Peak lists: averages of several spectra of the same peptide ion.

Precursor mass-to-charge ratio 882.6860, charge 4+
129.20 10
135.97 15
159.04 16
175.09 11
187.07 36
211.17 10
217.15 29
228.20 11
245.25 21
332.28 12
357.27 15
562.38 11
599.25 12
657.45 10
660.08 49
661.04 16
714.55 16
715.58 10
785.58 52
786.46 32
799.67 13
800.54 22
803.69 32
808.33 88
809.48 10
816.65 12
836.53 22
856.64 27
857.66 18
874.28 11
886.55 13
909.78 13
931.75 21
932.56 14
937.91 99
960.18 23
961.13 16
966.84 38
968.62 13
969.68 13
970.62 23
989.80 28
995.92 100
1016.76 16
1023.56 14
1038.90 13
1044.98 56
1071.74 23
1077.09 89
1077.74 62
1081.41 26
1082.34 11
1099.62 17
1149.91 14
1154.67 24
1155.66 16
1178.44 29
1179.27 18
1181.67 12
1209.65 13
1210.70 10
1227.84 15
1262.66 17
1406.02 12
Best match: GELPFSSPC[+57.0215]VVGHEITGEVVDHGTHTPAEIISR [very strong]
PTMs: carbamidomethylation on C9 | Chemical formula: C153H239N43O51S | Monoisotopic mass: 3526.7151 Da | Intensity explained: 51% | Cleavages seen: 20 of 32
Annotated peaks:
159.04,a2
175.09,y1
187.07,b2
357.27,y3-H2O
599.25,y5-H2O
660.08,y12^2
785.58,y7
786.46,y7 isotope
816.65,y15^2
886.55,y8
909.78,y17^2
937.91,y26^3
960.18,y18^2
966.84,y27^3
995.92,y28^3
1016.76,y19^2
1023.56,y9
1044.98,y29^3
1077.09,y30^3
1081.41,y20^2
1149.91,y21^2
1178.44,y22^2
1181.67,y11
1227.84,y23^2
1406.02,y26^2

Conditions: Organism: Zea mays. Frag. method: HCD. The fragment scans are low resolution (about ±0.5 m/z).